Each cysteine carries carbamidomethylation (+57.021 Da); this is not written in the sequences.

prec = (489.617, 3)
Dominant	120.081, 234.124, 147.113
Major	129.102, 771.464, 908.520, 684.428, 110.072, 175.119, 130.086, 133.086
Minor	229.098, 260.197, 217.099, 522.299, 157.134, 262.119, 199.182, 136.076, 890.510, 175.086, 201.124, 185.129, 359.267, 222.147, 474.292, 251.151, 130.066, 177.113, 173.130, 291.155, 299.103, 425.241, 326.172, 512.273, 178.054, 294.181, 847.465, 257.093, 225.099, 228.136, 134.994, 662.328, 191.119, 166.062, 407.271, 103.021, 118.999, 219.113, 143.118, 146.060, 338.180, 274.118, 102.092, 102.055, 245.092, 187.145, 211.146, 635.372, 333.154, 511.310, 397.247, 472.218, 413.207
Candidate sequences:
1) NFAIIHSPIDVLK (secure)
Chemical formula: C69H111N17O18
Theoretical neutral mass: 1465.8293 Da
Bond coverage: 10 of 12
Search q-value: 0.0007
Taxon: Saccharomyces cerevisiae
Precursor neutral mass: 1465.829 Da
Order taken from the database: N1-F2, P8-I9
Annotated peaks:
| m/z | ion |
|---|---|
| 110.072 | immonium H |
| 120.081 | immonium F |
| 129.102 | y1-H2O |
| 130.086 | y1-NH3 |
| 147.113 | y1 |
| 157.134 | int. AI-CO |
| 185.129 | int. AI |
| 191.119 | int. FA-CO |
| 211.146 | int. PI |
| 219.113 | int. FA |
| 225.099 | int. HS |
| 234.124 | a2 |
| 245.092 | b2-NH3 |
| 251.151 | int. IH |
| 260.197 | y2 |
| 262.119 | b2 |
| 326.172 | int. PID |
| 333.154 | b3 |
| 338.180 | int. IHS |
| 359.267 | y3 |
| 413.207 | int. SPID |
| 425.241 | int. PIDV |
| 474.292 | y4 |
| 511.310 | y9 2+ |
| 684.428 | y6 |
| 771.464 | y7 |
| 890.510 | y8-H2O |
| 908.520 | y8 |

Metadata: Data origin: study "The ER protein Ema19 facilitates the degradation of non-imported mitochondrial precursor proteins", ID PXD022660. Organisms in this study: Chlamydomonas reinhardtii and Saccharomyces cerevisiae. Enzyme: trypsin. Acquisition instrument: Q Exactive HF. The software merged each recognised isotope cluster into one peak at charge 1.